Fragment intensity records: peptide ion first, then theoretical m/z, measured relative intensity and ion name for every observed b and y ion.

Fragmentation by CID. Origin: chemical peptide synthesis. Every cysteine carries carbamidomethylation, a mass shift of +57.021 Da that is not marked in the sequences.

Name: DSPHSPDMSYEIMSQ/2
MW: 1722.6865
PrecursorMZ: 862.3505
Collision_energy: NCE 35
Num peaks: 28
300.119 5 b3
365.149 34 y3
434.169 3 b8^2+
437.178 5 b4
478.233 14 y4
524.210 13 b5
559.216 13 b10^2+
607.276 19 y5
621.263 8 b6
623.738 20 b11^2+
680.280 56 b12^2+
736.290 32 b7
745.800 60 b13^2+
761.321 75 y13^2+
770.339 33 y6
804.837 92 y14^2+
867.330 8 b8
954.362 16 b9
988.411 19 y8
1117.426 46 b10
1200.491 14 y10
1246.468 48 b11
1287.523 5 y11
1359.552 100 b12
1424.582 2 y12
1490.593 81 b13
1521.635 3 y13
1577.625 31 b14

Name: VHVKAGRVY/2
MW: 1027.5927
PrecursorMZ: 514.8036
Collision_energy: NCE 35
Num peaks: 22
182.081 8 y1
237.135 85 b2
268.171 1 b5^2+
281.150 2 y2
283.158 2 y5^2+
336.203 72 b3
347.206 2 y6^2+
374.732 17 b7^2+
396.740 5 y7^2+
424.267 38 b8^2+
437.251 8 y3
464.298 10 b4
465.269 57 y8^2+
494.272 21 y4
535.335 7 b5
565.309 44 y5
592.357 2 b6
693.404 81 y6
748.458 1 b7
792.473 100 y7
847.526 3 b8
929.532 1 y8

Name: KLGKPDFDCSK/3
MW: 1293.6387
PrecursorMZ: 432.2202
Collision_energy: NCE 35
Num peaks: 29
147.113 1 y1
197.591 4 y3^2+
214.155 1 b4^2+
234.145 1 y2
242.186 1 b2
255.105 1 y4^2+
299.208 2 b3
320.195 5 b6^2+
328.639 1 y5^2+
386.153 1 y6^2+
393.729 1 b7^2+
394.175 10 y3
434.679 1 y7^2+
451.243 4 b8^2+
498.726 3 y8^2+
509.202 4 y4
524.355 1 b5
527.237 30 y9^2+
531.258 1 b9^2+
574.774 3 b10^2+
583.779 100 y10^2+
639.382 1 b6
656.271 11 y5
771.298 1 y6
786.451 1 b7
868.351 16 y7
901.478 1 b8
996.445 1 y8
1053.467 1 y9

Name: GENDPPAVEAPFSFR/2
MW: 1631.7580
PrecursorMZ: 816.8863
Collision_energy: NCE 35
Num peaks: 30
301.114 1 b3
322.187 1 y2
409.219 1 y3
416.141 3 b4
427.214 1 y7^2+
512.267 1 y9^2+
513.194 1 b5
556.288 1 y4
560.793 1 y10^2+
609.319 100 y11^2+
653.341 15 y5
666.833 2 y12^2+
681.284 4 b7
723.854 2 y13^2+
724.378 14 y6
780.352 12 b8
788.376 2 y14^2+
853.420 21 y7
909.395 6 b9
952.489 11 y8
980.432 8 b10
1023.526 2 y9
1077.485 1 b11
1120.579 10 y10
1217.631 13 y11
1224.553 1 b12
1311.585 1 b13
1332.658 1 y12
1446.701 1 y13
1458.654 1 b14

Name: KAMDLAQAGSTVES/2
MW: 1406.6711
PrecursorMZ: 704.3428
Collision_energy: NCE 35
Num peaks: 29
235.092 7 y2
331.180 2 b3
334.161 4 y3
415.215 1 b8^2+
435.209 4 y4
443.726 1 b9^2+
446.207 4 b4
487.242 2 b10^2+
522.241 5 y5
537.766 4 b11^2+
559.291 19 b5
579.262 17 y6
587.300 20 b12^2+
630.328 33 b6
650.299 31 y7
651.822 100 b13^2+
758.387 38 b7
778.358 16 y8
829.424 32 b8
849.395 15 y9
886.445 10 b9
962.479 3 y10
973.477 16 b10
1074.525 15 b11
1077.506 3 y11
1173.593 55 b12
1208.546 1 y12
1279.583 2 y13
1302.636 1 b13

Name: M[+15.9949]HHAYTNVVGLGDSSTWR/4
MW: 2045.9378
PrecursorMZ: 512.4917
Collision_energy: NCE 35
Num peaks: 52
165.071 1 b4^3+
175.119 7 y1
181.103 2 y2^2+
219.425 4 b5^3+
247.102 1 b4^2+
253.108 3 b6^3+
275.143 5 y4^2+
285.102 3 b2
291.122 2 b7^3+
318.659 8 y5^2+
324.145 5 b8^3+
357.168 29 b9^3+
361.198 17 y2
376.172 35 y6^2+
376.175 35 b10^3+
379.158 9 b6^2+
404.683 17 y7^2+
413.869 100 b11^3+
422.160 5 b3
432.877 58 b12^3+
436.179 14 b7^2+
461.225 11 y8^2+
462.246 30 y3
485.714 73 b8^2+
489.736 36 y9^2+
493.198 37 b4
500.230 79 b14^3+
529.240 9 b15^3+
535.248 57 b9^2+
539.270 4 y10^2+
549.278 30 y4
563.759 91 b10^2+
588.804 8 y11^2+
620.301 61 b11^2+
624.949 11 b17^3+
633.975 8 y17^3+
636.310 19 y5
645.826 17 y12^2+
648.811 28 b12^2+
696.349 4 y13^2+
706.325 15 b13^2+
749.841 9 b14^2+
751.337 16 y6
757.309 1 b6
793.357 4 b15^2+
808.358 27 y7
813.400 7 y15^2+
871.352 1 b7
921.442 1 y8
970.420 1 b8
978.464 6 y9
1126.510 1 b10

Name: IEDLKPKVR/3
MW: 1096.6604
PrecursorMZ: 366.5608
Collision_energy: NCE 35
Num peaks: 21
137.597 1 y2^2+
175.119 1 y1
201.645 1 y3^2+
243.134 16 b2
250.171 3 y4^2+
274.187 1 y2
300.174 1 b5^2+
314.219 5 y5^2+
358.161 7 b3
370.761 13 y6^2+
402.282 1 y3
428.274 74 y7^2+
462.282 1 b8^2+
471.245 1 b4
492.795 100 y8^2+
499.335 12 y4
599.340 1 b5
627.430 1 y5
696.393 1 b6
740.514 1 y6
824.488 1 b7

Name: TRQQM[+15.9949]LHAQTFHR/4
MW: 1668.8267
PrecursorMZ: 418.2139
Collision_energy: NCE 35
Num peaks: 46
153.754 1 y3^3+
156.593 8 y2^2+
175.119 16 y1
187.436 1 y4^3+
193.611 2 b3^2+
230.122 6 y5^3+
230.127 6 y3^2+
257.640 13 b4^2+
258.156 13 b2
280.651 3 y4^2+
299.488 20 y7^3+
304.489 2 b7^3+
312.178 100 y2
328.168 2 b8^3+
331.158 18 b5^2+
337.182 7 y8^3+
370.854 15 b9^3+
380.198 17 y6^2+
386.194 10 y9^3+
386.215 10 b3
428.880 1 y10^3+
448.728 64 y7^2+
453.559 1 b11^3+
456.229 13 b7^2+
459.246 31 y3
471.567 4 y11^3+
491.748 7 b8^2+
499.246 7 b12^3+
505.270 41 y8^2+
514.273 11 b4
523.600 22 y12^3+
555.777 45 b9^2+
560.294 15 y4
578.788 18 y9^2+
606.301 75 b10^2+
642.817 2 y10^2+
661.309 7 b5
679.835 6 b11^2+
688.353 4 y5
706.846 1 y11^2+
748.365 1 b12^2+
759.390 6 y6
774.393 4 b6
896.449 1 y7
911.452 1 b7
982.489 1 b8

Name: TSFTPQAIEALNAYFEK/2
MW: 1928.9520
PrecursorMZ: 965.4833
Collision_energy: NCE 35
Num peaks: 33
276.155 1 y2
336.155 1 b3
423.224 8 y3
437.203 10 b4
478.248 1 y8^2+
534.256 1 b5
586.287 12 y4
599.311 1 y10^2+
634.830 1 y11^2+
657.324 8 y5
662.314 3 b6
698.859 1 y12^2+
733.352 5 b7
747.385 100 y13^2+
771.367 27 y6
846.436 12 b8
871.443 7 y15^2+
884.451 14 y7
955.488 20 y8
975.478 2 b9
1046.515 4 b10
1084.531 49 y9
1159.599 9 b11
1197.615 25 y10
1268.652 15 y11
1273.642 3 b12
1344.679 6 b13
1396.711 4 y12
1493.763 65 y13
1507.743 4 b14
1594.811 6 y14
1654.811 2 b15
1783.854 3 b16

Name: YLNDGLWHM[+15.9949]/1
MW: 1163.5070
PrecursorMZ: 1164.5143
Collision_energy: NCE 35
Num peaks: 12
391.198 1 b3
489.191 14 y3
506.225 1 b4
563.246 1 b5
602.276 2 y4
659.297 40 y5
676.330 3 b6
774.324 6 y6
862.409 13 b7
888.367 11 y7
999.468 100 b8
1001.451 2 y8

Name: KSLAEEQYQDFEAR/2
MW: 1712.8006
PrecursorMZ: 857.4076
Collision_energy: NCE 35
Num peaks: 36
246.156 12 y2
329.218 4 b3
375.199 11 y3
393.703 1 b7^2+
400.255 9 b4
464.712 1 y7^2+
475.235 2 b8^2+
522.267 100 y4
528.741 1 y8^2+
529.298 17 b5
539.264 1 b9^2+
593.262 2 y9^2+
596.778 1 b10^2+
637.294 47 y5
657.784 1 y10^2+
658.341 22 b6
693.302 4 y11^2+
734.833 3 b12^2+
749.844 7 y12^2+
765.353 54 y6
770.352 3 b13^2+
786.399 24 b7
793.360 13 y13^2+
928.416 88 y7
949.463 26 b8
1056.474 83 y8
1077.521 16 b9
1185.517 97 y9
1192.548 92 b10
1314.560 66 y10
1339.616 8 b11
1385.597 59 y11
1468.659 37 b12
1498.681 27 y12
1539.696 12 b13
1585.713 49 y13

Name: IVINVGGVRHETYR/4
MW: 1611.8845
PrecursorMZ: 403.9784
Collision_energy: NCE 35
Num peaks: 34
175.119 1 y1
213.160 10 b2
220.119 1 y3^2+
284.640 1 y4^2+
326.244 1 b3
338.182 1 y2
339.846 1 y8^3+
349.214 1 b10^3+
353.169 1 y5^2+
358.853 1 y9^3+
391.876 1 y10^3+
392.228 1 b11^3+
429.890 2 y11^3+
431.220 1 y6^2+
439.230 1 y3
440.287 1 b4
454.787 1 b9^2+
467.585 100 y12^3+
480.265 1 b13^3+
480.754 1 y7^2+
500.607 11 y13^3+
509.265 3 y8^2+
523.317 1 b10^2+
537.776 5 y9^2+
539.355 1 b5
568.273 1 y4
587.310 8 y10^2+
587.838 8 b11^2+
638.362 1 b12^2+
644.331 5 y11^2+
653.398 1 b7
700.873 1 y12^2+
705.331 1 y5
752.466 1 b8

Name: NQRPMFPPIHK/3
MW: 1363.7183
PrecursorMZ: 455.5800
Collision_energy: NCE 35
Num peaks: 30
147.113 5 y1
199.132 3 y3^2+
200.109 2 b3^2+
243.109 11 b2
284.172 3 y2
296.184 78 y5^2+
314.155 9 b5^2+
369.719 19 y6^2+
387.689 63 b6^2+
397.256 5 y3
399.210 10 b3
435.239 5 y7^2+
436.216 89 b7^2+
483.765 6 y8^2+
484.742 4 b8^2+
494.309 45 y4
496.263 6 b4
541.284 2 b9^2+
561.816 75 y9^2+
591.361 100 y5
609.814 15 b10^2+
625.845 14 y10^2+
627.303 55 b5
738.430 6 y6
774.372 45 b6
869.470 1 y7
871.424 1 b7
966.523 1 y8
968.477 1 b8
1081.561 1 b9

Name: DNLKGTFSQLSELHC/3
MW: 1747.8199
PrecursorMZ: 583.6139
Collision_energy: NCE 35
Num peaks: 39
179.048 3 y1
215.099 1 y3^2+
230.077 4 b2
236.132 1 b4^2+
279.621 1 y4^2+
315.166 1 b6^2+
316.107 6 y2
323.137 2 y5^2+
343.161 4 b3
388.701 1 b7^2+
429.191 19 y3
432.217 5 b8^2+
471.256 5 b4
528.278 2 b5
558.234 21 y4
560.758 4 y9^2+
596.304 11 b11^2+
611.282 1 y10^2+
629.325 4 b6
639.793 4 y11^2+
645.266 100 y5
660.825 10 b12^2+
703.840 6 y12^2+
717.367 11 b13^2+
758.350 34 y6
760.382 11 y13^2+
776.394 13 b7
785.897 38 b14^2+
817.404 1 y14^2+
863.426 5 b8
886.409 2 y7
973.441 2 y8
991.484 23 b9
1104.568 1 b10
1120.509 1 y9
1191.600 1 b11
1278.578 1 y11
1320.643 1 b12
1433.727 1 b13